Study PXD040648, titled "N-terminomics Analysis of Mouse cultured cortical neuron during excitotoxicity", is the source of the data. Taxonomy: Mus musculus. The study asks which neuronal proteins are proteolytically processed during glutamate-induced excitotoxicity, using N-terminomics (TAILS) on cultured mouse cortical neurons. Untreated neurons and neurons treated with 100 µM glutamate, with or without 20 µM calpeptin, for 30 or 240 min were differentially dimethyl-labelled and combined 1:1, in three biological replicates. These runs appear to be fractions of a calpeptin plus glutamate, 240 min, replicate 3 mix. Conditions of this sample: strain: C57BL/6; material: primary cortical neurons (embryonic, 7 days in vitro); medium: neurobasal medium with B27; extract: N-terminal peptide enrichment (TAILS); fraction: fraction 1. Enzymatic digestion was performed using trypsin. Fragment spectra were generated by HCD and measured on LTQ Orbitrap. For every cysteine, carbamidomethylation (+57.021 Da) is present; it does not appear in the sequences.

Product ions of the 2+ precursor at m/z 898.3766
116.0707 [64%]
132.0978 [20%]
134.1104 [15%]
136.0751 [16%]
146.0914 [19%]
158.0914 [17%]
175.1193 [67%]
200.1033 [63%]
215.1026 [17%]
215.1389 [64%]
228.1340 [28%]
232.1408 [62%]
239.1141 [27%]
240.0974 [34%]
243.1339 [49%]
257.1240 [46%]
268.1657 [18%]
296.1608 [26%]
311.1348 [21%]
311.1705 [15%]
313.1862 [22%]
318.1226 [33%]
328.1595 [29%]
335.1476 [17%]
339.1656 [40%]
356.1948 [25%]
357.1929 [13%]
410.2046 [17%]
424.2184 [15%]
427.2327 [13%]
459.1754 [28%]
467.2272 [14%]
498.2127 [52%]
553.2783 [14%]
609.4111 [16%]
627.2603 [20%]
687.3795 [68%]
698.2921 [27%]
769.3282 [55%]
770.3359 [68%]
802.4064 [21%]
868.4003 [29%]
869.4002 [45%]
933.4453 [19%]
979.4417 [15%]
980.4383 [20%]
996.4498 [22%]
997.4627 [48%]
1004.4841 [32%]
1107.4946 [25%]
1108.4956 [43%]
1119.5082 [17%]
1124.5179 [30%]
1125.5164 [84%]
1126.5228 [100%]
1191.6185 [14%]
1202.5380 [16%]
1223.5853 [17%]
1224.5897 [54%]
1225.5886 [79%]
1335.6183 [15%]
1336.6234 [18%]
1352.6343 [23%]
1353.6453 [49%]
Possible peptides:
* [Dimethyl]-DAEDAM[Oxidation]DAMDGAVLDGR | 0.90
Elemental formula: C70H114N20O31S2
Monoisotopic mass: 1794.7400 Da
Backbone bonds with an ion: 9 of 16
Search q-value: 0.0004
Protein: Serine/arginine-rich splicing factor 2 (Srsf2, Q62093)
Protein's organism: Mus musculus
Peaks accounted for:
| m/z | ion |
|---|---|
| 116.0707 | a1+ |
| 158.0914 | y1-NH3+ |
| 175.1193 | y1+ |
| 215.1026 | b2+ |
| 228.1340 | internal GAV |
| 232.1408 | y2+ |
| 459.1754 | b4+ |
| 467.2272 | y9++ |
| 687.3795 | y7+ |
| 802.4064 | y8+ |
| 933.4453 | y9+ |
| 1004.4841 | y10+ |
| 1119.5082 | y11+ |